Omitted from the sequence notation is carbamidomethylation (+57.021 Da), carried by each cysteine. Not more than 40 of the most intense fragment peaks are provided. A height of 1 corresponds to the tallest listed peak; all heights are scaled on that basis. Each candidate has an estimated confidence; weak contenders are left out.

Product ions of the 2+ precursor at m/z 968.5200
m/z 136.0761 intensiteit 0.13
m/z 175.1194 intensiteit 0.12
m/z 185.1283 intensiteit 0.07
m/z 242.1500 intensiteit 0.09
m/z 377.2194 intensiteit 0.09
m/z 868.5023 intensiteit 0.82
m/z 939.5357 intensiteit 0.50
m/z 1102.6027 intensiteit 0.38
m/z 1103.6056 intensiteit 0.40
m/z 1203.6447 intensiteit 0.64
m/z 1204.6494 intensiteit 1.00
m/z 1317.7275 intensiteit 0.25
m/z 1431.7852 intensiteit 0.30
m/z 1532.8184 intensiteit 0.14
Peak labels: 136.0761 [imm Y] | 175.1194 [y1] | 185.1283 [b2] | 242.1500 [b3] | 868.5023 [y8] | 939.5357 [y9] | 1102.6027 [y10] | 1103.6056 [y10 iso1] | 1203.6447 [y11]
Putative peptide: ALGYTNITYAPAGQVIQR, fairly high
Error: +2.1 ppm
Order taken from the database: A1-L2, Y4-I7, P11-Q17

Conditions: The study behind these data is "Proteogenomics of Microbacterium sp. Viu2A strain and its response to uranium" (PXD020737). The biological source of the sample is Microbacterium sp. Conditions of this sample: strain: Viu2A. Digestion of the proteins employed trypsin. Instrument = Q Exactive HF.